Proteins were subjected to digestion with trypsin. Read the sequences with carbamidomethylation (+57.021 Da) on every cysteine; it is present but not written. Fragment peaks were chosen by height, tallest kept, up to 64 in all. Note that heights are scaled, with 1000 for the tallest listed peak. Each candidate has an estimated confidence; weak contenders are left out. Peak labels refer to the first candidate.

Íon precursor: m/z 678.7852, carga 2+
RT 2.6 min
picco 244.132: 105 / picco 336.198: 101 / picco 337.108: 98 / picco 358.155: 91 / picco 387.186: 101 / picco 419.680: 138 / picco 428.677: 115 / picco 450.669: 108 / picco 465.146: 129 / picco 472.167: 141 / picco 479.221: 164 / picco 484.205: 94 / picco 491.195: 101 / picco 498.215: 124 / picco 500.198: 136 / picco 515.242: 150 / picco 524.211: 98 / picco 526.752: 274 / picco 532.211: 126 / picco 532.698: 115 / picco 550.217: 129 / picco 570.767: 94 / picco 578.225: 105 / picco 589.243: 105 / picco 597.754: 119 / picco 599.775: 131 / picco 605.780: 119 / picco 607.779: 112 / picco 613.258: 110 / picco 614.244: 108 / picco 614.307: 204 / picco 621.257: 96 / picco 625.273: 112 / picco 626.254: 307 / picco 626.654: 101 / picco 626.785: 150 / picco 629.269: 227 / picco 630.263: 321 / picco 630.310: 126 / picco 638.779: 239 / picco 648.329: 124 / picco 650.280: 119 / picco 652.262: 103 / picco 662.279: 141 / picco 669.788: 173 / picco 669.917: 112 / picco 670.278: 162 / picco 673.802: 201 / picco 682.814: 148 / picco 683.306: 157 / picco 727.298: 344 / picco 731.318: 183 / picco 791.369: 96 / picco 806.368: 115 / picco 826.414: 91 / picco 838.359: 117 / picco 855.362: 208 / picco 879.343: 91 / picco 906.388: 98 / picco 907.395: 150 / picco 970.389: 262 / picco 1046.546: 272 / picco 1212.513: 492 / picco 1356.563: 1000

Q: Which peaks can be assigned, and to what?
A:
479.221  y4
626.254  y5 +M(ox)
727.298  y6 +T
855.362  y7 +Q
970.389  y8 +D
550.217  y9++ +E
1212.513  y10 +L
650.280  y11++ +S
387.186  b4
630.263  b6 +DQ
731.318  b7 +T
791.369  y7-CH4SO
838.359  y7-NH3
419.680  y7-NH3++
906.388  y8-CH4SO
597.754  y10-H2O++
484.205  b5-H2O
613.258  b6-NH3
669.788  prec-H2O++
670.278  prec-NH3++
1356.563  prec
358.155  internal LED

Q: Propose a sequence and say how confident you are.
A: GSLEDQTM(ox)NM(ox)AK
ID confidence: 0.99

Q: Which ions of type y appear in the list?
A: y4, y5, y6, y7, y8, y9, y10 and y11.

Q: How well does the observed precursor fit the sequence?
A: The error is -10.2 ppm relative to the theoretical m/z of 678.7921.